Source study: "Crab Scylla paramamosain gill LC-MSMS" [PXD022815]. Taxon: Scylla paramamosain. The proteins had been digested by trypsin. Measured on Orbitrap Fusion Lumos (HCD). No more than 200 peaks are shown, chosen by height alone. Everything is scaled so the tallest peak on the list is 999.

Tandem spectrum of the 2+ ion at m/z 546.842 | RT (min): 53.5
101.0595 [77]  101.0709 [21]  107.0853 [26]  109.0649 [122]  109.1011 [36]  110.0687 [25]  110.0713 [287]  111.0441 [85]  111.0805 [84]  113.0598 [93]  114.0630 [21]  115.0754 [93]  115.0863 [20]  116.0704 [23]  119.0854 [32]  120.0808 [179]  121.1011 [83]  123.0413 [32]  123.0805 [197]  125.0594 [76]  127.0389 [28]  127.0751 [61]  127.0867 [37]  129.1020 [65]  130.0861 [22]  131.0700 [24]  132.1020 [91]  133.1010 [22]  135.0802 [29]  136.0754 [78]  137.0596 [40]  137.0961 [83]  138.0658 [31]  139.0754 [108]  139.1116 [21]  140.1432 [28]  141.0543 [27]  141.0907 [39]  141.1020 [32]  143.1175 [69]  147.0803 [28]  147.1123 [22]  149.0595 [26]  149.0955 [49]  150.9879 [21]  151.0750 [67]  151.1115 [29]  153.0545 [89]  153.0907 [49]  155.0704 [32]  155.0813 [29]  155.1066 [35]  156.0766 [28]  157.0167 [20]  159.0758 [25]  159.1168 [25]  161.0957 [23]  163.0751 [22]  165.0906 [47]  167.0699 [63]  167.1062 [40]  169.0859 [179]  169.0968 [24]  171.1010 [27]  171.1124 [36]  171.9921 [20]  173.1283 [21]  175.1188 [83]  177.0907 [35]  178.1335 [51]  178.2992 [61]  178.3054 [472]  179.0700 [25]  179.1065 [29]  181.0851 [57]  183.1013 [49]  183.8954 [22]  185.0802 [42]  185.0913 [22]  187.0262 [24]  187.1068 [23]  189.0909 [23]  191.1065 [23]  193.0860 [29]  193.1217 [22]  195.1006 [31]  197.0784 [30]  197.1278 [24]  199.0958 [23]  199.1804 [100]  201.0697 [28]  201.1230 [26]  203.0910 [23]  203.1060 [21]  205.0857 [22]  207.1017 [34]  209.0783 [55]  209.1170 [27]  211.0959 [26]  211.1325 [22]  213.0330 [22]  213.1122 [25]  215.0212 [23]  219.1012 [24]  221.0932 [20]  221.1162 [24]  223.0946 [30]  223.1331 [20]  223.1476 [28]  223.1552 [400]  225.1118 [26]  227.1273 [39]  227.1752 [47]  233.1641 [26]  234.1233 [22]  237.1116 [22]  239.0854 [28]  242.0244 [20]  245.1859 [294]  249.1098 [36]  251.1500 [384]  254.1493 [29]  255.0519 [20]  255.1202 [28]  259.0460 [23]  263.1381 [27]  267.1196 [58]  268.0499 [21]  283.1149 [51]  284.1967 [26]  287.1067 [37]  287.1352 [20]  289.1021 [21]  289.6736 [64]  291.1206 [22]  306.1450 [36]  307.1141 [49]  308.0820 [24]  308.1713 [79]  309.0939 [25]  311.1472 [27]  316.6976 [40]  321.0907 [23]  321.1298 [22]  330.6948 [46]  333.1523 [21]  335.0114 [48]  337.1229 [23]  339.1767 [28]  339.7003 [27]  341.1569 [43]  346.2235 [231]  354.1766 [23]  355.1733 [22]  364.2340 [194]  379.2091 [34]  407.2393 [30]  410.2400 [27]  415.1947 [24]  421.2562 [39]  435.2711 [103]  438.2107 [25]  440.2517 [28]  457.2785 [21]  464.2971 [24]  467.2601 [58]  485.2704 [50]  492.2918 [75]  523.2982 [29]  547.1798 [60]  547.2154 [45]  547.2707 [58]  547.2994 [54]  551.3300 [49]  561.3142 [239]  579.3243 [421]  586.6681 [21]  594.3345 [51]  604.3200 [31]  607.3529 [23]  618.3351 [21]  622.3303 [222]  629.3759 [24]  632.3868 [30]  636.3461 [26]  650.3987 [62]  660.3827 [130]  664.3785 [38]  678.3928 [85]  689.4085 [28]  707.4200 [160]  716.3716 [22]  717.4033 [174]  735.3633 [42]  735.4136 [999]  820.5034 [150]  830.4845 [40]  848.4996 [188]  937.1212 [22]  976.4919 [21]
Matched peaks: 132.1020 = y1 +L; 245.1859 = y2 +L; 251.1500 = b2 +HI; 364.2340 = b3 +I; 435.2711 = b4 +A; 492.2918 = b5 +G; 579.3243 = b6 +S; 678.3928 = b7 +V; 339.7003 = b7^2+; 735.4136 = b8 +G; 848.4996 = b9 +L; 227.1752 = y2-H2O; 346.2235 = b3-H2O; 561.3142 = b6-H2O; 660.3827 = b7-H2O; 330.6948 = b7-H2O^2+; 717.4033 = b8-H2O; 830.4845 = b9-H2O; 223.1552 = a2; 464.2971 = a5; 551.3300 = a6; 650.3987 = a7; 707.4200 = a8; 820.5034 = a9; 143.1175 = internal GL-CO; 169.0968 = internal SV-H2O; 171.1124 = internal GL; 187.1068 = internal SV; 284.1967 = internal GLL; 110.0713 = H immonium
Possible identities:
1. HIIAGSVGLLL, probability 0.99
Elemental formula: C51H89N13O13
Monoisotopic mass: 1091.6703 Da
Intensity explained: 41%
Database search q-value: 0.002
Protein's organism: Scylla paramamosain